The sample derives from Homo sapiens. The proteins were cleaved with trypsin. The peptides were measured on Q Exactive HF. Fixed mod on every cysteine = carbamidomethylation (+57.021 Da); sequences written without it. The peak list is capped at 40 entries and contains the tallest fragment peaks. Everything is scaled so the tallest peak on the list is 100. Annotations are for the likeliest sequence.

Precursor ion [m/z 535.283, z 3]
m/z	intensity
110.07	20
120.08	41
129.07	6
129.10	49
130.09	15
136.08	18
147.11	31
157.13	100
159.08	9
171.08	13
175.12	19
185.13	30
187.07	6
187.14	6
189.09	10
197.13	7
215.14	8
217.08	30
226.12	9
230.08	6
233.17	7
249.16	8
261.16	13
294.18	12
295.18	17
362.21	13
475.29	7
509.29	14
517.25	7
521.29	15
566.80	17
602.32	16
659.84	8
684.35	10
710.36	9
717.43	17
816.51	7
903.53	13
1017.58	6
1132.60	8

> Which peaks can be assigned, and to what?
129.10 y1-H2O, 130.09 y1-NH3, 147.11 y1, 157.13 a2, 159.08 internal DA-CO, 185.13 b2, 187.07 internal DA, 187.14 internal LT-CO, 189.09 internal TD-CO, 197.13 internal LT-H2O, 215.14 internal LT, 217.08 internal TD, 230.08 internal DN, 261.16 y2, 362.21 y3, 475.29 y4, 509.29 y9++, 566.80 y10++, 602.32 y11++, 659.84 y12++, 710.36 y13++, 717.43 y6, 816.51 y7, 903.53 y8, 1017.58 y9, 1132.60 y10

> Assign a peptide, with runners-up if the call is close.
ALTDADNSVNKLTNK (99%)

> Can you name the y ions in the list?
y1, y2, y3, y4, y6, y7, y8, y9, y10, y11, y12 and y13.

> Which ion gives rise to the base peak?
You are looking at a2 at m/z 157.13, which corresponds to the first 2 residues (AL), charge 1+, minus CO.

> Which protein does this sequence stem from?
Laminin subunit alpha-3 (LAMA3, Q16787), residues 2331 to 2345.